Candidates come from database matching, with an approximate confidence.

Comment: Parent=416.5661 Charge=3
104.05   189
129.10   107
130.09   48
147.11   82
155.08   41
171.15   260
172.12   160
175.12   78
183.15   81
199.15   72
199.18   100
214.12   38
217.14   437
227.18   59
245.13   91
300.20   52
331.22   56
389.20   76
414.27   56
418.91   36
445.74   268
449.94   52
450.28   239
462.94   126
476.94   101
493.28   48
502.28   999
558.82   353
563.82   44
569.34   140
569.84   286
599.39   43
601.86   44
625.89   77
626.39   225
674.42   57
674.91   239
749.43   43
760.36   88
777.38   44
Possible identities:
1. MILLSETERR, 0.99
Mods: none; Chemical formula: C52H94N16O17S; Calculated monoisotopic mass: 1246.6704 Da; Error: +4.9 ppm; Share of listed intensity explained: 51%; Cleavages seen: 6 of 9; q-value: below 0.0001; Observed mass: 1246.676 Da
Peaks accounted for: 104.05 [immonium M], 175.12 [y1], 199.18 [int. IL-CO], 217.14 [a2], 227.18 [int. IL], 245.13 [b2], 331.22 [y2], 389.20 [y6 2+], 445.74 [y7 2+], 493.28 [y8-H2O 2+], 502.28 [y8 2+], 558.82 [y9 2+], 760.36 [y6-NH3], 777.38 [y6]

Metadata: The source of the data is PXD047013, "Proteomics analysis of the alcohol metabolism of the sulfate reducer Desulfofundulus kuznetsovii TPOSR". Sample organism: Desulfofundulus sp. TPOSR. Sample conditions: strain: TPOSR (DSM 110707); genome: GCF_011393055.1; material: cells; treatment: lactate (20 mM) as electron donor; time: mid-exponential phase. Peptides were generated by digestion with trypsin. Recorded with HCD fragmentation (instrument: Orbitrap Exploris 480).